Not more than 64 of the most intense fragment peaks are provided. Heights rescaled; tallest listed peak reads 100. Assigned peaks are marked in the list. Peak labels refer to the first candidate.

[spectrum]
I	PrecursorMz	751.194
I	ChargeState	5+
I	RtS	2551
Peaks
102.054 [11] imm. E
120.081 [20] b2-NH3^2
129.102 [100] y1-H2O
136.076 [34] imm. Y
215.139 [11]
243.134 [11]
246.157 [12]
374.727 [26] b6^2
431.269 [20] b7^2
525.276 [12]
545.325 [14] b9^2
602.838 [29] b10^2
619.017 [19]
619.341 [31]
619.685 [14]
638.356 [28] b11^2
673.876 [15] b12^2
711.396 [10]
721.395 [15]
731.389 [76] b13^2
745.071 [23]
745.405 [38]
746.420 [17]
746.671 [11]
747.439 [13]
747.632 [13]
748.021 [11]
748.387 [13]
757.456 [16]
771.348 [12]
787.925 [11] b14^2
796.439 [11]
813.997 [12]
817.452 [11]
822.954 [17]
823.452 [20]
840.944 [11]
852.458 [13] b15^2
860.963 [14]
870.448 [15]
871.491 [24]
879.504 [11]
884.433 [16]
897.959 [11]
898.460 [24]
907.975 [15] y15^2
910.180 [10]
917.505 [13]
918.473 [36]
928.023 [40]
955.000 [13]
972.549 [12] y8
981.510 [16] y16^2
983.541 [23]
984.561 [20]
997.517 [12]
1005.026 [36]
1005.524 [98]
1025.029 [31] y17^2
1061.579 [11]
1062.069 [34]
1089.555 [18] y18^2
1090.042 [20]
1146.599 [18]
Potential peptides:
#1 RVILHELLDDAADLESFDTVHNYIAEDQIIRK | 0.90
Modifications: none | Chemical formula: C166H263N45O54 | Calculated monoisotopic mass: 3750.9217 Da | Share of listed intensity explained: 36% | Bond coverage: 12 of 31 | Source protein: 3'-phosphate/5'-hydroxy nucleic acid ligase (Amuc_0909, B2UQK6) | Protein positions: 228-259 | Protein's organism: Akkermansia muciniphila

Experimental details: The sample originates from Akkermansia muciniphila ATCC BAA-835. The sample: strain: MucT (ATCC BAA-835); material: cells; medium: basal medium; treatment: vehicle control; time: 12 h. The enzyme used for digestion was trypsin. MS2 spectra: HCD, acquired on Orbitrap Exploris 480.